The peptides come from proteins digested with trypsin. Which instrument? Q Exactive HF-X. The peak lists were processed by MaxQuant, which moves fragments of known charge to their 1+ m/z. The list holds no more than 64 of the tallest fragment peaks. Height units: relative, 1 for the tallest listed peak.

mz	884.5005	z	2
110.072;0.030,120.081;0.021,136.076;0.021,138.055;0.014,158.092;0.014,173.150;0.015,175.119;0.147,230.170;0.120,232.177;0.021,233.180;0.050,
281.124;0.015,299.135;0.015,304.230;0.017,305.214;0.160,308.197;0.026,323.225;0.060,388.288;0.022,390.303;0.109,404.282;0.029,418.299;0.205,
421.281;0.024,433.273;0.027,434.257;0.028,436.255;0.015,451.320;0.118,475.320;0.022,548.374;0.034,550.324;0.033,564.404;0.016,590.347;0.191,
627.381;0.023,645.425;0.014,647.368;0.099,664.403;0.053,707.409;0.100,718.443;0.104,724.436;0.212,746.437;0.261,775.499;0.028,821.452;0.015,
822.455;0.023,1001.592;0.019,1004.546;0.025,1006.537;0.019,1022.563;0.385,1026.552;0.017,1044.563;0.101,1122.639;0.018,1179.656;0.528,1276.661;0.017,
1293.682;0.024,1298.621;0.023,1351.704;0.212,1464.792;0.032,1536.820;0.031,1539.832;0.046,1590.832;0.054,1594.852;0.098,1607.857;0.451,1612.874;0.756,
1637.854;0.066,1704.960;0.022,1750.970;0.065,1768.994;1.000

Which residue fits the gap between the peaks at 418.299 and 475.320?
The residue matching the gap of 57.021 is glycine (G), residue mass 57.021.

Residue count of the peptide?
14 amino acid residues.

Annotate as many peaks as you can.
175.119 = y1 | 627.381 = y5 | 724.436 = y6 | 1022.563 = y9 | 1293.682 = y12 | 418.299 = b1 | 475.320 = b2 | 590.347 = b3 | 647.368 = b4 | 746.437 = b5 | 1044.563 = b8 | 158.092 = y1-17 | 707.409 = y6-17 | 821.452 = y7-17 | 1004.546 = y9-18 | 1276.661 = y12-17 | 1026.552 = b8-18 | 390.303 = a1 | 718.443 = a5 | 281.124 = int. PSN-18 | 299.135 = int. PSN | 308.197 = int. PPI | 421.281 = int. PPIL | 550.324 = int. PPILE | 305.214 = tag ion

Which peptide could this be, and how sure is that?
[TMTpro]-IGDGVPSNPPILER 99%

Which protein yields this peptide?
Protein sidekick-2 isoform X1 (SDK2, A0A9F5MUD4), residues 1208 to 1221.